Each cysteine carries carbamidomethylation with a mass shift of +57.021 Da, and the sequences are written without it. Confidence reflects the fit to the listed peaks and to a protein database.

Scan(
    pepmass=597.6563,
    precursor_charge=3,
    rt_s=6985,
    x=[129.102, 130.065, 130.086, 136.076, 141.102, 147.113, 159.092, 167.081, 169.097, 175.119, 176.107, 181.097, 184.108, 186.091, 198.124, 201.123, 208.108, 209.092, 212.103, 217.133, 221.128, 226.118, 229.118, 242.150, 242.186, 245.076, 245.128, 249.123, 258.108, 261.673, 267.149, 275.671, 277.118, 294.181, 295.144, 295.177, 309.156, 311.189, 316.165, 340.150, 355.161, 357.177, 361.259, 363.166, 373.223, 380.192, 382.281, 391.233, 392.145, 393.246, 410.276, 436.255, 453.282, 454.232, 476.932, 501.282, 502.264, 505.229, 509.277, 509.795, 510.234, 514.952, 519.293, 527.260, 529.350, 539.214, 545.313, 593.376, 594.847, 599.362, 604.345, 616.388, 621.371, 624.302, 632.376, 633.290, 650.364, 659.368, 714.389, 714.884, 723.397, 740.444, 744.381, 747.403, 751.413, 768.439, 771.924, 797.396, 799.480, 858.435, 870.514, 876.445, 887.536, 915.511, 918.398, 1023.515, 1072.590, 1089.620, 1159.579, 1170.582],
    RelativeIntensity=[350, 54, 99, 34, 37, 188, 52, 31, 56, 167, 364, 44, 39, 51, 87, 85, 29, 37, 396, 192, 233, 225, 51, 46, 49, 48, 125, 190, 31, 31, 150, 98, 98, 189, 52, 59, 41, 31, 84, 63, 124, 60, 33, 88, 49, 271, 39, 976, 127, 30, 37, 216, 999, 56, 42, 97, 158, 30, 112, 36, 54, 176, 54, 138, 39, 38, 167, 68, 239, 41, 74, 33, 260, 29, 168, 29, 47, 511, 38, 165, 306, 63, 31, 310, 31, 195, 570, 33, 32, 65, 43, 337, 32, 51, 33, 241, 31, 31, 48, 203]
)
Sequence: KIPNPAFFEDLQPFK
Assignment confidence: very strong
Modifications: none | Molecular formula: C87H127N19O22 | Calculated monoisotopic mass: 1789.9403 Da | Precursor mass error: +3.8 ppm | Explained intensity: 50% | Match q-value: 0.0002 | Protein: Calnexin (canx, A0A8C4NQV1) | Protein's organism: Dicentrarchus labrax | Residues the ladder does not order: K1-I2, P3-N4
Fragment matches: 147.113 y1 | 294.181 y2 | 391.233 y3 | 519.293 y4 | 632.376 y5 | 747.403 y6 | 876.445 y7 | 1023.515 y8 | 1170.582 y9 | 242.186 b2 | 453.282 b4 | 275.671 b5 2+ | 621.371 b6 | 311.189 b6 2+ | 768.439 b7 | 915.511 b8 | 1159.579 b10 | 129.102 y1-H2O | 130.086 y1-NH3 | 373.223 y3-H2O | 501.282 y4-H2O | 502.264 y4-NH3 | 858.435 y7-H2O | 436.255 b4-NH3 | 604.345 b6-NH3 | 751.413 b7-NH3 | 593.376 a6 | 740.444 a7 | 309.156 internal PNP | 316.165 internal PAF | 357.177 internal DLQ | 380.192 internal PNPA | 392.145 internal FED | 454.232 internal DLQP | 505.229 internal FEDL | 527.260 internal PNPAF | 539.214 internal FFED

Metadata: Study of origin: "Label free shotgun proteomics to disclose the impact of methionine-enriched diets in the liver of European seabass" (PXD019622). The biological source of the sample is Dicentrarchus labrax. Recorded for this sample: material: liver; time: 85 days of feeding. Protease: trypsin. Recorded on Q Exactive.